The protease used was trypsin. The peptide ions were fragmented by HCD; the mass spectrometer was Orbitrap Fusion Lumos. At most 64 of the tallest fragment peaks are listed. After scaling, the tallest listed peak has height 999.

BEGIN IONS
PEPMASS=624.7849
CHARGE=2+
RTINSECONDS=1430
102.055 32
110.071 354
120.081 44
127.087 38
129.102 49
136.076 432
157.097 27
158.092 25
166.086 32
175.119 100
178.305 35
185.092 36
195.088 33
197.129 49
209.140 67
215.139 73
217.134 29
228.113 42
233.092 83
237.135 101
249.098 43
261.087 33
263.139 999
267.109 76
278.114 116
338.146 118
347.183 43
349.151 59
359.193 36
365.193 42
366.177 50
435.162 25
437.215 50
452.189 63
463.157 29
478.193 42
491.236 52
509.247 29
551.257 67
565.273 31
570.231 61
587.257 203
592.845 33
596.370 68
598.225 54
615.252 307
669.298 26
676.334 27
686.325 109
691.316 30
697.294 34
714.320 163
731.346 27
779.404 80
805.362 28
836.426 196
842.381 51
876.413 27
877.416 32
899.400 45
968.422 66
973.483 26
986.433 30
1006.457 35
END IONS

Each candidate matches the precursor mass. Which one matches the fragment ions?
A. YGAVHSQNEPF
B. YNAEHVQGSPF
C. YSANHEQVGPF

B
Matches among the b and y ions: 3 for A, 10 for B and 4 for C.

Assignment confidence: secure
Marked peaks: 102.055: immonium E, 110.071: immonium H, 120.081: immonium F, 136.076: immonium Y, 157.097: SP-CO internal, 166.086: y1, 185.092: SP internal, 209.140: HV-CO internal, 237.135: HV internal, 249.098: EH-H2O internal, 261.087: b2-NH3, 263.139: y2, 267.109: EH internal, 278.114: b2, 338.146: AEH internal, 349.151: b3, 365.193: HVQ internal, 366.177: EHV internal, 437.215: AEHV internal, 452.189: NAEH internal, 478.193: b4, 587.257: a5, 598.225: b5-NH3, 615.252: b5, 686.325: a6, 697.294: b6-NH3, 714.320: b6, 842.381: b7, 899.400: b8, 968.422: b9-H2O, 986.433: b9